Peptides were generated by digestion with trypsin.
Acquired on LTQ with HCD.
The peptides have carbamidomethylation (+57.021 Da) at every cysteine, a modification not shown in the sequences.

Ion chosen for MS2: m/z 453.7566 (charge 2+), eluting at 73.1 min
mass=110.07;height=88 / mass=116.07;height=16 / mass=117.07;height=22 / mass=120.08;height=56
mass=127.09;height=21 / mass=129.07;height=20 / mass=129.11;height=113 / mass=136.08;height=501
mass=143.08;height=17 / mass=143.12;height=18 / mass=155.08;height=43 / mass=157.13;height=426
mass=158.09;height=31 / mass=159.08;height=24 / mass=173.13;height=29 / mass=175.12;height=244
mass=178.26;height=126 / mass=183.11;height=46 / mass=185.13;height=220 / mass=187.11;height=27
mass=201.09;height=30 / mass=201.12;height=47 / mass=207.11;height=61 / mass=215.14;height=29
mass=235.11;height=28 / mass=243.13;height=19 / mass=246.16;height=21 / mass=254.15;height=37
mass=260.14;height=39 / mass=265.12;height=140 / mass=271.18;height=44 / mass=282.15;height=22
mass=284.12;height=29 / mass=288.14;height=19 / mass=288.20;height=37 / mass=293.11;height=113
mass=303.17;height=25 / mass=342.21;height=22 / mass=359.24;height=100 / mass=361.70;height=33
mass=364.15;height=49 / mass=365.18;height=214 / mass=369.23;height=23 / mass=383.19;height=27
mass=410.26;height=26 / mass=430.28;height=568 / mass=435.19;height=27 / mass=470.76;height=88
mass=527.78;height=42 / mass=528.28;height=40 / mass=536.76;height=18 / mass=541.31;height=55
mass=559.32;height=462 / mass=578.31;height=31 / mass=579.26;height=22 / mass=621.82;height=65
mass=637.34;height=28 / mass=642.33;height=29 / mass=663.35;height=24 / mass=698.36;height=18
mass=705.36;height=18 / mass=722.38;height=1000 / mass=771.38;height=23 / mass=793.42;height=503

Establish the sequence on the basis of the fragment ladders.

Neutral precursor mass: 905.499 Da, from m/z 453.7566 at charge 2+.

y-ion ladder, read starting at the C-terminus, from H2O plus a proton (19.018):
y1 175.12: +156.10 = R
y2 288.20: +113.08 = L/I
y3 359.24: +71.04 = A
y4 430.28: +71.04 = A
y5 559.32: +129.04 = E
y6 722.38: +163.06 = Y
y7 793.42: +71.04 = A
From the last y ion to the whole peptide (MH+): 113.09 = L/I

matched_peptide = LAYEAALR; calculated_mass = 905.497 Da. These steps cannot tell L from I.

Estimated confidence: 99%
Peak annotations: [(175.12, "y1 +R"), (288.20, "y2 +L"), (359.24, "y3 +A"), (430.28, "y4 +A"), (559.32, "y5 +E"), (722.38, "y6 +Y"), (361.70, "y6++"), (793.42, "y7 +A"), (185.13, "b2 +LA"), (158.09, "y1-NH3"), (271.18, "y2-NH3"), (342.21, "y3-NH3"), (541.31, "y5-H2O"), (705.36, "y6-NH3"), (157.13, "a2"), (143.08, "internal AA"), (201.09, "internal EA"), (207.11, "internal AY-CO"), (235.11, "internal AY"), (265.12, "internal YE-CO"), (293.11, "internal YE"), (364.15, "internal AYE"), (435.19, "internal AYEA"), (136.08, "imm. Y")]